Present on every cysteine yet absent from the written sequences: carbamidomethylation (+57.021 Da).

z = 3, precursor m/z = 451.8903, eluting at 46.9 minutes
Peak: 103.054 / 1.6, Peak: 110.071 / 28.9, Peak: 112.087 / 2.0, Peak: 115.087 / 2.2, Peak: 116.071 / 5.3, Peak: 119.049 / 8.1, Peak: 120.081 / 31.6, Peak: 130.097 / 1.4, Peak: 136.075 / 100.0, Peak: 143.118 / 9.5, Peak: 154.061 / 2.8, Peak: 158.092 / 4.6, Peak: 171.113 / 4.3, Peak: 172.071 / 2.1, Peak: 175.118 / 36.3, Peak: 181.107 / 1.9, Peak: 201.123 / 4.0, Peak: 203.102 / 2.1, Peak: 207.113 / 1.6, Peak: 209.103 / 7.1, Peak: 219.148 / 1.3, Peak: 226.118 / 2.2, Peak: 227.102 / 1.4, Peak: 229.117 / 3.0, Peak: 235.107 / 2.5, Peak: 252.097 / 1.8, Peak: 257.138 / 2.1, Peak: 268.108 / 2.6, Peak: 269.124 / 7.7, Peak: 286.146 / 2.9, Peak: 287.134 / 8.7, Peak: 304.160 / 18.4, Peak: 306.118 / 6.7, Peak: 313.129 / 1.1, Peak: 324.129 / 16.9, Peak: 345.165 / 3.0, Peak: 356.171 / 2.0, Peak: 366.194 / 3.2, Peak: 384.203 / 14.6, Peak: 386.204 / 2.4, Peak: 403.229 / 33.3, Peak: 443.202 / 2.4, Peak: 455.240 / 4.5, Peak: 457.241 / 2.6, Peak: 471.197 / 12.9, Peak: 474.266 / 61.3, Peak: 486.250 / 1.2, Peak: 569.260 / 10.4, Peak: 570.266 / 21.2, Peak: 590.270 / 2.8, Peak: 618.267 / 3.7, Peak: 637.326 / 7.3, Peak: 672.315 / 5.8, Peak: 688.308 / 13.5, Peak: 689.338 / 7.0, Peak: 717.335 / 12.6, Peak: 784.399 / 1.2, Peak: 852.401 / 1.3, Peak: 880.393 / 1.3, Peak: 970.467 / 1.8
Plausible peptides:
#1 VFHADFYAVER (prob. 99%)
Modified residues: none
Molecular formula: C64H88N16O17
Explained intensity: 84%
Backbone bonds with an ion: 8 of 10
Observed mass: 1352.649 Da
Stretches of unproven order: V1-H3
Annotation: 110.071 H immonium; 112.087 R-NH3 immonium; 120.081 F immonium; 136.075 Y immonium; 143.118 internal-AV-CO; 158.092 y1-NH3; 171.113 internal-AV; 175.118 y1; 181.107 internal-HA-CO; 201.123 internal-VE-CO; 207.113 internal-YA-CO; 209.103 internal-HA; 219.148 a2; 229.117 internal-VE; 235.107 internal-YA; 286.146 y2-H2O; 287.134 y2-NH3; 304.160 y2; 324.129 internal-HAD; 356.171 internal-FHA; 366.194 b3-H2O; 384.203 b3; 386.204 y3-NH3; 403.229 y3; 455.240 b4; 457.241 y4-NH3; 471.197 internal-FHAD; 474.266 y4; 570.266 b5; 590.270 b10(2+); 637.326 y5; 689.338 a6; 717.335 b6; 784.399 y6; 852.401 a7; 880.393 b7; 970.467 y8

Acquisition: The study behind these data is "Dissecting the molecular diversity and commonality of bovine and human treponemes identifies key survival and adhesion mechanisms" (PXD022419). The sample: material: cell pellet. The protein sample was treated with trypsin for digestion. Source instrument: Q Exactive.